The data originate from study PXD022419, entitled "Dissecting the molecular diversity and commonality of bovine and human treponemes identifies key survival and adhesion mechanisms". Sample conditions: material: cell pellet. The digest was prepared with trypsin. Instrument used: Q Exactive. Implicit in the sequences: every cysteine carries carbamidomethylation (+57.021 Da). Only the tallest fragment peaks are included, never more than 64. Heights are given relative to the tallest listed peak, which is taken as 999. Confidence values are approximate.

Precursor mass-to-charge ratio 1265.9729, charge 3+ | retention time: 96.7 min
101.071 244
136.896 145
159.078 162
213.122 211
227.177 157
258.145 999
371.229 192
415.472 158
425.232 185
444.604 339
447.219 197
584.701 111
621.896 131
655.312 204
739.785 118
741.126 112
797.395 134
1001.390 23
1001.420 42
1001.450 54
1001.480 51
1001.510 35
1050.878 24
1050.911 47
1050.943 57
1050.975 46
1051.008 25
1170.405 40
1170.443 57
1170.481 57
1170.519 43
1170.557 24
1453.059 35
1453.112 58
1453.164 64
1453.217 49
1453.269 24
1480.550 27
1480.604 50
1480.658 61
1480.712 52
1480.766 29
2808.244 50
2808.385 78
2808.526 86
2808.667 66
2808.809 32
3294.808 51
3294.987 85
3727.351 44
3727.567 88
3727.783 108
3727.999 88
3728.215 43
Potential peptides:
1. SAVLLETNQLITQVAEQTDMLAMNAAIEAAHAGDAGK (60%)
2. none of these (40%)
Annotated peaks:
447.219	y5
655.312	y7
797.395	y9
159.078	b2
258.145	b3
371.229	b4
1480.658	y16-NH3
101.071	immonium Q